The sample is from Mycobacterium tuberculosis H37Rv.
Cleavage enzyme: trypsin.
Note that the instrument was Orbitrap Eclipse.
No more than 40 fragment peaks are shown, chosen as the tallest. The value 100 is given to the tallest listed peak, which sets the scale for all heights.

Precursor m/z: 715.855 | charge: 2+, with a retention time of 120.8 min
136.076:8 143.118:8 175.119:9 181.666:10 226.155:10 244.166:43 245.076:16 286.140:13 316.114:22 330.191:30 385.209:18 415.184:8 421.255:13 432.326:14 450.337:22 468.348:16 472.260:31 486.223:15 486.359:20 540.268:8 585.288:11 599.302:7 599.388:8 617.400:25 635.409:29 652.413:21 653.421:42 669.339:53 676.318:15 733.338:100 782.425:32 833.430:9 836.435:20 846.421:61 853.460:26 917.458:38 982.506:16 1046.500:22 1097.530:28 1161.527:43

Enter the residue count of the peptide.
It contains 14 residues.

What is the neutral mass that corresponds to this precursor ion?
1429.695 Da, i.e. (m/z − 1.00728) × 2.

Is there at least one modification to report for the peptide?
Yes, the peptide is modified: oxidation on M10.

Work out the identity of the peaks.
y2 +PK (244.166); y4 +PM (472.260); y6 +GM(ox) (676.318); y7 +G (733.338); y8 +L (846.421); y9 +A (917.458); y10 +E (1046.500); y11 +D (1161.527); b4 (385.209); b6 +EA (585.288); y2-H2O (226.155); y7-CH4SO (669.339); y8-CH4SO (782.425); y9-CH4SO (853.460); y10-CH4SO (982.506); y11-CH4SO (1097.530); internal-DE (245.076); internal-GID (286.140); internal-DEA (316.114); internal-GIDE (415.184)

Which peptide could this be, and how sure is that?
VGIDEALGGM(ox)PMPK (almost certain)

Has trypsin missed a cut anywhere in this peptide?
No missed cleavages.

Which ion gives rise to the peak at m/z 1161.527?
Identity of m/z 1161.527: y11 - the last 11 residues (DEALGGMPMPK), charge 1+.

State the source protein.
Broad-specificity linear acyl-CoA dehydrogenase FadE5 (fadE5, O53666), residues 95 to 108.